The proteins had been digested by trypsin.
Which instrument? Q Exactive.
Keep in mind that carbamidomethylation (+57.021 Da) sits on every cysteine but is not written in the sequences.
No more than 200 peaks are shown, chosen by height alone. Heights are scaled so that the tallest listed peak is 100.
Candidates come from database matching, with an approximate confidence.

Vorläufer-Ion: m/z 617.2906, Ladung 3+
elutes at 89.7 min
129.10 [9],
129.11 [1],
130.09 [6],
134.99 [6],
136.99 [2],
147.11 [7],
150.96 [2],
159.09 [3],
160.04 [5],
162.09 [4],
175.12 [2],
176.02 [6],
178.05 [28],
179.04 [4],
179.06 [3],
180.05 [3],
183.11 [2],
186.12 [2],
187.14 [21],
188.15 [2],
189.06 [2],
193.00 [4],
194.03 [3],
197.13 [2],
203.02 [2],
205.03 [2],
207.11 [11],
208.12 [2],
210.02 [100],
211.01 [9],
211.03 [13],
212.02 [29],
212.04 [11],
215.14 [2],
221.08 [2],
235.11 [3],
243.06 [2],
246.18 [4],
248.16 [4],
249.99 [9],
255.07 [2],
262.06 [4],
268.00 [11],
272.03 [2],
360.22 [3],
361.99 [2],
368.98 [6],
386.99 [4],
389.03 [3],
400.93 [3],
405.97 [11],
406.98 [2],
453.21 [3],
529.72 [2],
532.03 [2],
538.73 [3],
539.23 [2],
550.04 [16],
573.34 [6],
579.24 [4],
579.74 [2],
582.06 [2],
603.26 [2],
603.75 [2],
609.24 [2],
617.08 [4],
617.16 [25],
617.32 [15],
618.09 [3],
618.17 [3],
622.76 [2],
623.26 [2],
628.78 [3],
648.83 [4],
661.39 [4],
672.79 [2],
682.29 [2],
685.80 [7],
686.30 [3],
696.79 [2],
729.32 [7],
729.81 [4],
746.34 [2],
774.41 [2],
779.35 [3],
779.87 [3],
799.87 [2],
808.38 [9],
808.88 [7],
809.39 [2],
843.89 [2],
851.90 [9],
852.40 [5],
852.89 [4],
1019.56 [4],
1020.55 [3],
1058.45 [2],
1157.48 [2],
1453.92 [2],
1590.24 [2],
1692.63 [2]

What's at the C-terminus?
The residue is lysine (K).

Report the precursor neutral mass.
1848.850 Da, where the mass equals 3 times (m/z − 1.00728).

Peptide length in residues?
15 residues.

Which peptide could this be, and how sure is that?
FSGFDNRHDEWVNVK
Match probability: 99%
Competing matches: n/a

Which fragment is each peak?
a2 207.11 | y13(2+) 808.38 | y14(2+) 851.90 | y1-H2O 129.10 | y13(2+) iso1 808.88 | y1 147.11 | y1-NH3 130.09 | y14(2+) iso1 852.40 | y14(2+) iso2 852.89 | y10(2+) 648.83 | y2 246.18 | b2 235.11 | b9(2+) 538.73 | Imm-W 159.09 | y3 360.22 | y12(2+) 779.87 | y6 774.41 | y13-NH3(2+) 799.87 | b9-H2O 1058.45 | y13(2+) iso2 809.39 | a2 iso1 208.12 | b9-H2O(2+) 529.72 | b9(2+) iso1 539.23

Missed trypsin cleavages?
It contains 1, located after R7.

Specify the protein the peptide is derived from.
Protein SAWADEE HOMEODOMAIN HOMOLOG 1 (SHH1, Q9XI47), residues 162 to 176; number of other genes with the same peptide: 2.

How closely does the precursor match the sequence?
m/z (calc) = 617.2921; error = -2.4 ppm.

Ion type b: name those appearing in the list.
b2 and b9.